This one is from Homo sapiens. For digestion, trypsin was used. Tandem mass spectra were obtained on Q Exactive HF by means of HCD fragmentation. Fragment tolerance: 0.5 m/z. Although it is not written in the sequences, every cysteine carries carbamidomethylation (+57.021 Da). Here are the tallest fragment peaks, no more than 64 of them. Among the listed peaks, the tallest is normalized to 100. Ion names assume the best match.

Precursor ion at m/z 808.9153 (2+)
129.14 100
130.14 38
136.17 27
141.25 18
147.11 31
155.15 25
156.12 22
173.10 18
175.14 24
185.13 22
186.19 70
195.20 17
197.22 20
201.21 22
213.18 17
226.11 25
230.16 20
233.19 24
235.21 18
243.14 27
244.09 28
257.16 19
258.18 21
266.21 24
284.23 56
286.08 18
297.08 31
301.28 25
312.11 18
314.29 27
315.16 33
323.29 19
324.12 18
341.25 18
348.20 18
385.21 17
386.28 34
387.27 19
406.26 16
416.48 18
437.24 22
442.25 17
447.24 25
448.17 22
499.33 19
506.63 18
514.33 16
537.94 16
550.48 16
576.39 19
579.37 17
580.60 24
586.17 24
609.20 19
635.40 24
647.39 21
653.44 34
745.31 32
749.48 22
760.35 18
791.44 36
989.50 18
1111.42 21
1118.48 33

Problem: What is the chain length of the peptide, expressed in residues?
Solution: It has 14 residues.

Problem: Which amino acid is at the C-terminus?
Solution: K = lysine.

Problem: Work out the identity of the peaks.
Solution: y1-H2O 129.14, imm Y 136.17, y1 147.11, b2 186.19, y2-H2O 266.21, y2 284.23, b3-H2O 297.08, b3 315.16, b4 386.28, y3 447.24, b5 499.33, y4 576.39, y5 647.39, y6 760.35, y8 989.50, y9 1118.48

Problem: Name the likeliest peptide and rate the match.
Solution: {"GKEAIETQLAEYHK": "99%"}

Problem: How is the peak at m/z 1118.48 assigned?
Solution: m/z: 1118.48 | Ion: y9 | Description: the last 9 residues (ETQLAEYHK), charge 1+

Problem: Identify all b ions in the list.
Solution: b2, b3, b4 and b5.